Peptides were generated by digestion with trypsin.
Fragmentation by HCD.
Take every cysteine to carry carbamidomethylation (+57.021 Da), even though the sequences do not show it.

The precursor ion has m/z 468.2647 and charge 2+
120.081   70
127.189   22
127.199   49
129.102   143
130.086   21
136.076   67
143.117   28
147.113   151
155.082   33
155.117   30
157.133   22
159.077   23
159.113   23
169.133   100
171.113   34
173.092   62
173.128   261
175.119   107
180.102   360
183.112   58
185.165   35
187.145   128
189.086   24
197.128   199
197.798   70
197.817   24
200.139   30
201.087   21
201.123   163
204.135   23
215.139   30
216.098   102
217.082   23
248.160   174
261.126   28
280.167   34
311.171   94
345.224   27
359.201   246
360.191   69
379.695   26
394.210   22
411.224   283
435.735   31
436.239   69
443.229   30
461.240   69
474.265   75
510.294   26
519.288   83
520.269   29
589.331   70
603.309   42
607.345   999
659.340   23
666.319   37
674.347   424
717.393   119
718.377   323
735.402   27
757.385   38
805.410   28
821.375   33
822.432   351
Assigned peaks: 147.113 y1, 248.160 y2, 411.224 y3, 510.294 y4, 607.345 y5, 735.402 y6, 822.432 y7, 201.123 b2, 129.102 y1-H2O, 130.086 y1-NH3, 589.331 y5-H2O, 717.393 y6-H2O, 718.377 y6-NH3, 359.201 y6-H2O²⁺, 805.410 y7-NH3, 183.112 b2-H2O, 311.171 b3-H2O, 173.128 a2, 169.133 internal-PV-CO, 197.128 internal-PV, 216.098 internal-SQ, 360.191 internal-PVY, 461.240 internal-PVYT, 136.076 imm. Y
Peptide candidates: {"LSQPVYTK": "99%"}
Modified residues: none
Chemical formula: C43H70N10O13
Calculated monoisotopic mass: 934.5124 Da
Precursor mass error: +2.6 ppm
Cleavages seen: 7 of 7
Order taken from the database: none